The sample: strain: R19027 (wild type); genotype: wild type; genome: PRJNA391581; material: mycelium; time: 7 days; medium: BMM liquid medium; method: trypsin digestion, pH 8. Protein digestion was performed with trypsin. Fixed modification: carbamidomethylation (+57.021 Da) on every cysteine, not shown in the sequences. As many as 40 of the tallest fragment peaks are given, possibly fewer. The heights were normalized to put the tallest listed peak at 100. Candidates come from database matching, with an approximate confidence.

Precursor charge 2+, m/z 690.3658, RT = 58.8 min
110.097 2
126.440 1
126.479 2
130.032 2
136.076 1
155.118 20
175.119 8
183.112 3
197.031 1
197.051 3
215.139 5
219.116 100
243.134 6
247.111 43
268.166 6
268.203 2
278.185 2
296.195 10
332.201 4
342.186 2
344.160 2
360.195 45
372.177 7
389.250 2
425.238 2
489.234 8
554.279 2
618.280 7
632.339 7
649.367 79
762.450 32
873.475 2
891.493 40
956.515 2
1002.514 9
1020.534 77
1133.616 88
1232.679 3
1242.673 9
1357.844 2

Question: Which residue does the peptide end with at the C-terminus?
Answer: Arginine, symbol R.

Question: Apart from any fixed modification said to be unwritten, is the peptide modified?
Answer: Yes, record oxidation on M1.

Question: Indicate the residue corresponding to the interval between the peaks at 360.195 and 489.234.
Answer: A difference of 129.039 is observed; it matches glutamate (E), residue mass 129.043.

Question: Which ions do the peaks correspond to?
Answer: 136.076 (imm(Y)), 175.119 (y1), 183.112 (b2-CH4SO), 215.139 (TL internal), 219.116 (a2), 243.134 (IE internal), 247.111 (b2), 296.195 (b3-CH4SO), 332.201 (a3), 342.186 (b3-H2O), 360.195 (b3), 372.177 (IEE internal), 389.250 (y3), 425.238 (b4-CH4SO), 489.234 (b4), 554.279 (b5-CH4SO), 618.280 (b5), 632.339 (y5-NH3), 649.367 (y5), 762.450 (y6), 873.475 (y7-H2O), 891.493 (y7), 1020.534 (y8), 1133.616 (y9), 1232.679 (y10)

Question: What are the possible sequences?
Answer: M[Oxidation]VIEEIPYTLR
Estimated confidence: high

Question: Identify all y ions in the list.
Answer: y1, y3, y5, y6, y7, y8, y9 and y10.